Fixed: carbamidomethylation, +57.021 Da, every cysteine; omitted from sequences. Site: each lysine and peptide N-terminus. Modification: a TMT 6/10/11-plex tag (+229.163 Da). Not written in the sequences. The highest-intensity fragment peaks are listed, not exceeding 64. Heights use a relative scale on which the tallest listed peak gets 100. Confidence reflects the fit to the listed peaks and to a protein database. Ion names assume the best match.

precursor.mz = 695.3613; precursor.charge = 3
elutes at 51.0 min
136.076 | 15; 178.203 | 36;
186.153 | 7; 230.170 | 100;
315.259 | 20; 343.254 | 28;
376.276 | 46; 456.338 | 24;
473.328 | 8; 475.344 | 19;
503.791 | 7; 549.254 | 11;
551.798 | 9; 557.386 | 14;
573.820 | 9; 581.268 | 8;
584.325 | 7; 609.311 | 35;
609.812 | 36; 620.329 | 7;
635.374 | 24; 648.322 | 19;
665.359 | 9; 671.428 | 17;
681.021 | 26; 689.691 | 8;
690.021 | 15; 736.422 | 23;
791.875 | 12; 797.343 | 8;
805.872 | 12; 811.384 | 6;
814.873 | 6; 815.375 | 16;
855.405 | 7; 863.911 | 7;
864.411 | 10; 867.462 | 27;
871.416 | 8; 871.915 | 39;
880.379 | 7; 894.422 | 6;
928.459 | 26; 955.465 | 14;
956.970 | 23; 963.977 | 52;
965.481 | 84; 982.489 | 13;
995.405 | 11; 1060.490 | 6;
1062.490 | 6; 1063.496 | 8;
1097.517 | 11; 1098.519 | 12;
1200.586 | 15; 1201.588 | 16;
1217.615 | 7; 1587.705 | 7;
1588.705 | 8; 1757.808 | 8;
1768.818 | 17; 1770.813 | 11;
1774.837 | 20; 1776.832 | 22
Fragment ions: 230.17: whole tag, 315.26: a1, 343.25: b1, 376.28: y1, 456.34: b2, 475.34: y2, 551.80: b7++, 557.39: b3, 609.31: b8++, 609.81: b8++ iso1, 635.37: y3, 671.43: b4, 689.69: precursor-NH3+++, 690.02: precursor-NH3+++ iso1, 736.42: y4, 805.87: y11-H2O++, 814.87: y11++, 867.46: y5, 871.42: y12++, 982.49: y6, 1097.52: y7, 1098.52: y7 iso1, 1200.59: b8-NH3, 1201.59: b8-NH3 iso1, 1217.62: b8
Candidate sequences:
- ILTNCRDDMTCVK (confident)
PTMs: only the fixed ones; Molecular formula: C80[13C]8H152N22[15N]2O27S3; Calculated monoisotopic mass: 2083.0630 Da; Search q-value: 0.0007; Source protein: 4-trimethylaminobutyraldehyde dehydrogenase (Aldh9a1, Q9JLJ2); Residues: 377-389; Protein's organism: Mus musculus; Cleavage: one end was not made by the enzyme; Order not fixed by the main ion series: C5-R6

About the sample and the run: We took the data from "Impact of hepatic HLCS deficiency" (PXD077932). Sample origin: Mus musculus. Sample conditions: run type: fraction series; material: liver; genotype: Hlcs floxed; time: 24 h fasted; tmt mix: eGFP-injected control and iCre-injected Hlcs liver knockout; fraction: 7. Protease used: trypsin. Note that the data were acquired on Orbitrap Fusion Lumos with HCD fragmentation.